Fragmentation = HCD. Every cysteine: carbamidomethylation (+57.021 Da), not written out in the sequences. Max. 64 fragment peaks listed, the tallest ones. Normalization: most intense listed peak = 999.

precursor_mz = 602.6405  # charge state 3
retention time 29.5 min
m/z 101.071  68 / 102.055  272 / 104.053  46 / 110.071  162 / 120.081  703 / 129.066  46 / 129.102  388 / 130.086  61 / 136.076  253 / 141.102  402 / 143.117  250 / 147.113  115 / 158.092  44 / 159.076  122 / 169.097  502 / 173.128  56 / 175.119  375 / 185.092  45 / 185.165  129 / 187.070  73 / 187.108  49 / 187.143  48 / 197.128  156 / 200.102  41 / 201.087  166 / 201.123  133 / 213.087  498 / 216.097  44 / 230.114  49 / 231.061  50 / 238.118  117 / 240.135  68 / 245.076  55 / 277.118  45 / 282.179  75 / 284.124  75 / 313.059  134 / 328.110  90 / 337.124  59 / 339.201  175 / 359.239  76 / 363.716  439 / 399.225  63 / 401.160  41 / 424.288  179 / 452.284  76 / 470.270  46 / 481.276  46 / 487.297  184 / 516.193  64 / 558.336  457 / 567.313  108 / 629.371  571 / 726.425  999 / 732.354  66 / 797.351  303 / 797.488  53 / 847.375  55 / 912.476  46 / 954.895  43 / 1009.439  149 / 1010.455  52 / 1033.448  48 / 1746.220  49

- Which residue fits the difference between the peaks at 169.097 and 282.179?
  The spacing comes out at 113.082. That corresponds to leucine or isoleucine (L/I), residue mass 113.084.

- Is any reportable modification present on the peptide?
  No modification to report.

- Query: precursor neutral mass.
  Subtract 1.00728 from the m/z and multiply the result by 3: 1804.900 Da.

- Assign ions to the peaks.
  175.119 -> y1 +R, 359.239 -> y3 +LA, 487.297 -> y4 +Q, 558.336 -> y5 +A, 629.371 -> y6 +A, 726.425 -> y7 +P, 363.716 -> y7++, 912.476 -> y9 +DA, 169.097 -> b2 +PA, 282.179 -> b3 +L, 339.201 -> b4 +G, 452.284 -> b5 +L, 567.313 -> b6 +D, 1009.439 -> b10, 158.092 -> y1-NH3, 470.270 -> y4-NH3, 141.102 -> a2, 424.288 -> a5, 159.076 -> internal DA-CO, 185.092 -> internal DP-CO, 187.070 -> internal DA, 200.102 -> internal AQ, 213.087 -> internal DP, 231.061 -> internal DD, 240.135 -> internal APA, 284.124 -> internal PDA, 399.225 -> internal LGLD, 481.276 -> internal PAAQL, 101.071 -> imm Q

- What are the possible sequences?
  PALGLDDDPDAPAAQLAR [very strong, 99%]

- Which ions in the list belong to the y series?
  y1, y3, y4, y5, y6, y7 and y9.

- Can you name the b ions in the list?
  b2, b3, b4, b5, b6 and b10.

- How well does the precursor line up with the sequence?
  Since the calculated m/z is 602.6391, the error works out to +2.3 ppm.

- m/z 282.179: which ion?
  The peak at m/z 282.179 belongs to b3, i.e. the first 3 residues (PAL), charge 1+.